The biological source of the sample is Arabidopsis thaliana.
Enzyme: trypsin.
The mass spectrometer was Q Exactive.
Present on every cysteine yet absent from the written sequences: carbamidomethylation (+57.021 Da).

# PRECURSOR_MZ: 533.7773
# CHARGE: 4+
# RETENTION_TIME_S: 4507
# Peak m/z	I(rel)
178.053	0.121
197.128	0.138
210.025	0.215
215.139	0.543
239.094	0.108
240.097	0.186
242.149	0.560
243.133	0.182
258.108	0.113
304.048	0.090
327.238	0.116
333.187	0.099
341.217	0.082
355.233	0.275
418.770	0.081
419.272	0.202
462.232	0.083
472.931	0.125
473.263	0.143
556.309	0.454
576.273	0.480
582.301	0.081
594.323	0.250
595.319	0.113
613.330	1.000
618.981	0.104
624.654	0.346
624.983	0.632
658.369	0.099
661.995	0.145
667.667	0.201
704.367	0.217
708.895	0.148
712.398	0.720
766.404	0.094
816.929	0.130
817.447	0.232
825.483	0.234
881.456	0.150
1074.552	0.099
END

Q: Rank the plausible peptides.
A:
1. LEQETDTKIEQLKNEASR | 99%

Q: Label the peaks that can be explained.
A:
a2 215.139
y5 576.273
y10^2 594.323
y7 817.447
y6 704.367
b2 243.133
y15^2 881.456
y12^2 708.895
y8^2 473.263
y14^2 816.929
y12^3 472.931
y9 1074.552
y11^2 658.369
y3 333.187
y13^2 766.404
y4 462.232

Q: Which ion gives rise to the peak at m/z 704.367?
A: The m/z 704.367 peak is y6, meaning the last 6 residues (KNEASR), charge 1+.